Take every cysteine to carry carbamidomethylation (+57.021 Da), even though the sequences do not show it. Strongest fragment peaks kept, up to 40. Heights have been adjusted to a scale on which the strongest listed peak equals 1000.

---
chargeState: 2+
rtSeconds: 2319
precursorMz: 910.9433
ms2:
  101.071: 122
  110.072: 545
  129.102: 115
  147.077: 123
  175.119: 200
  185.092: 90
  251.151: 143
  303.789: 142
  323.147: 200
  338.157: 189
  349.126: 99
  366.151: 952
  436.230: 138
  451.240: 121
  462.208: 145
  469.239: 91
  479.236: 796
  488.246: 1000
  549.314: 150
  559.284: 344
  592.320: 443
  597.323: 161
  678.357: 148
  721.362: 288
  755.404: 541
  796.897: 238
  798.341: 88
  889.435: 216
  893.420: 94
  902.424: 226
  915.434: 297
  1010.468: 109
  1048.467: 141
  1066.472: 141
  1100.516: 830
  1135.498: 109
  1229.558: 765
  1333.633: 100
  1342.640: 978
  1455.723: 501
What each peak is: 175.119 (y1); 488.246 (y4); 559.284 (y5); 755.404 (y7); 915.434 (y8); 1100.516 (y10); 1229.558 (y11); 1342.640 (y12); 1455.723 (y13); 796.897 (y14^2); 366.151 (b3); 479.236 (b4); 592.320 (b5); 721.362 (b6); 1066.472 (b9); 1333.633 (b12); 349.126 (b3-NH3); 462.208 (b4-NH3); 1048.467 (b9-H2O); 338.157 (a3); 451.240 (a4); 902.424 (p-NH3^2); 185.092 (int(PS)); 251.151 (int(HL)); 101.071 (immonium Q); 110.072 (immonium H)
Call: [+43.0058]-GQHLLEGQCPVAPSER (85%)
Chemical formula: C75H121N25O26S
Theoretical neutral mass: 1819.8635 Da
Precursor error: +4.7 ppm
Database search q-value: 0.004
Residues the ladder does not order: G1-Q2, G7-Q8, P10-V11, P13-E15

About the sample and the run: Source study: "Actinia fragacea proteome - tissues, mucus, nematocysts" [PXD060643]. organism=Actinia fragacea. Experimental condition: extract: SDT buffer protein extract, trypsin digest. Protein cleavage by trypsin. Measured on Q Exactive HF (HCD).